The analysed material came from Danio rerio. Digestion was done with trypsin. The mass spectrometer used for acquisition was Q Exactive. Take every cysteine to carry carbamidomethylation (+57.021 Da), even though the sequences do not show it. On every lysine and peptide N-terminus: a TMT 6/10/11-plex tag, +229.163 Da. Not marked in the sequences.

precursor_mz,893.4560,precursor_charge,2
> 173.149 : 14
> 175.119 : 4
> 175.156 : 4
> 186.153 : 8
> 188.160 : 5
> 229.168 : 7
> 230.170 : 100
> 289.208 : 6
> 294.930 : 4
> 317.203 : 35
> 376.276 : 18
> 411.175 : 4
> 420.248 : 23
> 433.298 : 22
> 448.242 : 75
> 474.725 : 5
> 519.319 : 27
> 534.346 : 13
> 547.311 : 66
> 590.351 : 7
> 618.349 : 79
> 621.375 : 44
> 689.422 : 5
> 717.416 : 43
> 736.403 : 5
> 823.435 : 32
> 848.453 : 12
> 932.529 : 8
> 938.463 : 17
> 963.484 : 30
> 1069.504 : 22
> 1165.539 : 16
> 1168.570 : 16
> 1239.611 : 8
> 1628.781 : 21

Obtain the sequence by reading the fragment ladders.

The precursor is at m/z 893.4560, its charge is 2+, and its neutral mass is 1784.897 Da.

Reading from the C-terminal end, the y series starts at water plus a proton (19.018):
y1 376.276: +357.258 = K(+229.16)
y2 433.298: +57.022 = G
y3 534.346: +101.048 = T
y4 621.375: +87.029 = S
y5 736.403: +115.028 = D
y6 823.435: +87.032 = S
y7 938.463: +115.028 = D
y8 1069.504: +131.041 = M
y9 1168.570: +99.066 = V
y10 1239.611: +71.041 = A
What is left from the last y ion to MH+: 546.29 = a mass that would fit M + W, after taking off the terminal +229.16

b series, N-terminal end first, starting from the mass of a proton (1.007):
b1 317.203: +316.196 = S with the terminal +229.16
b2 448.242: +131.039 = M
b3 547.311: +99.069 = V
b4 618.349: +71.038 = A
b5 717.416: +99.067 = V
b6 848.453: +131.037 = M
b7 963.484: +115.031 = D
b9 1165.539: +202.055 = a mass that would fit D + S

Spectrum assigned to SMVAVMDSDSTGK (calc. 1784.905 Da).

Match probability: 0.99
Assignments: {"intact tag": 230.170, "a1": 289.208, "b1": 317.203, "y1": 376.276, "a2": 420.248, "y2": 433.298, "b2": 448.242, "a3": 519.319, "y3": 534.346, "b3": 547.311, "a4": 590.351, "b4": 618.349, "y4": 621.375, "a5": 689.422, "b5": 717.416, "y5": 736.403, "y6": 823.435, "b6": 848.453, "y7": 938.463, "b7": 963.484, "y8": 1069.504, "b9": 1165.539, "y9": 1168.570, "y10": 1239.611}